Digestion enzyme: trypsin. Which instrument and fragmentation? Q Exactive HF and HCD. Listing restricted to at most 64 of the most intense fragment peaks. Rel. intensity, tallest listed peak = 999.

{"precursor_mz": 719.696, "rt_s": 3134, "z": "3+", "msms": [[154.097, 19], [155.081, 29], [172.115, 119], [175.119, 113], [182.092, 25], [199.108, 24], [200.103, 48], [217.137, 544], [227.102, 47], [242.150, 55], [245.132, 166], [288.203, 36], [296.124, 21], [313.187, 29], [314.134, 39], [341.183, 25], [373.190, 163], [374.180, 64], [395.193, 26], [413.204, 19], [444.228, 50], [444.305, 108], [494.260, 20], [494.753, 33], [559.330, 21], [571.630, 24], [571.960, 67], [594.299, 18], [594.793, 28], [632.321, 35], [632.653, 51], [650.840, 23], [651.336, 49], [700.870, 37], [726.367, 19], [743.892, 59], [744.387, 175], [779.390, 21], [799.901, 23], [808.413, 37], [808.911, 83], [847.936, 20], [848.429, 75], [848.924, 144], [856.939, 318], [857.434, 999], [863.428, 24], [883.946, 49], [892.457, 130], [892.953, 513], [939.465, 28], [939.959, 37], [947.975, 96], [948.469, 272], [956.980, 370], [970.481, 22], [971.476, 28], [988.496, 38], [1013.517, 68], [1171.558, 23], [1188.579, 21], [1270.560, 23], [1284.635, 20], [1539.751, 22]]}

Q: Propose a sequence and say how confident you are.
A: MLQAPESVLAEHYQ(+0.98)DLRR (95%)

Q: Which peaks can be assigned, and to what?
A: 175.119: y1+, 444.305: y3+, 559.330: y4+, 988.496: y7+, 494.753: y7++, 1188.579: y9+, 594.793: y9++, 651.336: y10++, 700.870: y11++, 744.387: y12++, 808.911: y13++, 857.434: y14++, 892.953: y15++, 956.980: y16++, 1013.517: y17++, 245.132: b2+, 373.190: b3+, 444.228: b4+, 970.481: y7-H2O+, 971.476: y7-NH3+, 1171.558: y9-NH3+, 1284.635: y10-NH3+, 799.901: y13-H2O++, 848.429: y14-H2O++, 848.924: y14-NH3++, 883.946: y15-H2O++, 947.975: y16-H2O++, 948.469: y16-NH3++, 217.137: a2+, 199.108: PE-CO internal, 200.103: QA internal, 227.102: PE internal, 242.150: LQ internal, 296.124: PES-H2O internal, 313.187: LQA internal, 314.134: PES internal, 413.204: PESV internal

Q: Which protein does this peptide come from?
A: Nucleoside diphosphate kinase, mitochondrial (NME4, O00746), residues 73 to 90.

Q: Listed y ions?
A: y1, y3, y4, y7, y9, y10, y11, y12, y13, y14, y15, y16 and y17.

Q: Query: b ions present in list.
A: b2, b3 and b4.

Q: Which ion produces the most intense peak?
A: m/z 857.434 corresponds to y14++, i.e. the last 14 residues (PESVLAEHYQDLRR), charge 2+.